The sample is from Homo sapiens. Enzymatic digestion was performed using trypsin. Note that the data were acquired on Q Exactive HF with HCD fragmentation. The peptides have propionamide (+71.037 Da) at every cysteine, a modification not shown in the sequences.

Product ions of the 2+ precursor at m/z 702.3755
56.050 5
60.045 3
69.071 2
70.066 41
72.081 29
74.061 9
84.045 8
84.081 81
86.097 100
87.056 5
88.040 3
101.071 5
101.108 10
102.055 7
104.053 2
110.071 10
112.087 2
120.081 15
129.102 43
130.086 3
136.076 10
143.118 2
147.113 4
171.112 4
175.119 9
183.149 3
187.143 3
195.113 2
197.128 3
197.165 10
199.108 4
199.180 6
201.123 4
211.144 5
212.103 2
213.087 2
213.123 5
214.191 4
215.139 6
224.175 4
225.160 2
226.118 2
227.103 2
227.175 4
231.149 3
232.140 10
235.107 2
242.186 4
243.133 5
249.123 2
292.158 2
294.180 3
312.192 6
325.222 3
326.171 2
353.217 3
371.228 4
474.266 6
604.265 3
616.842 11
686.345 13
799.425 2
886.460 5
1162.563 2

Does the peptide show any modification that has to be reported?
No, none.

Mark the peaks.
175.12 y1, 232.14 y2, 474.27 y4, 686.35 y6, 799.43 y7, 886.46 y8, 1162.56 y10, 242.19 b2, 371.23 b3, 224.18 b2-H2O, 225.16 b2-NH3, 353.22 b3-H2O, 101.11 a1, 214.19 a2, 183.15 internal LP-CO, 201.12 internal SL, 211.14 internal LP, 213.09 internal PD, 215.14 internal IE-CO, 235.11 internal FS, 243.13 internal IE, 326.17 internal LPD, 60.05 Imm-S, 70.07 Imm-P, 84.05 Imm-E-H2O, 84.08 Imm-K-NH3, 86.10 Imm-L/I, 88.04 Imm-D, 102.06 Imm-E, 112.09 Imm-R-NH3, 120.08 Imm-F

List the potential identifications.
* KIEFSLPDLEGR: confident

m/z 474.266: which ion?
The peak at m/z 474.266 belongs to y4, i.e. the last 4 residues (LEGR), charge 1+.

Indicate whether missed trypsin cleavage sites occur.
1 missed: after K1.

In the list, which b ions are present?
b2 and b3.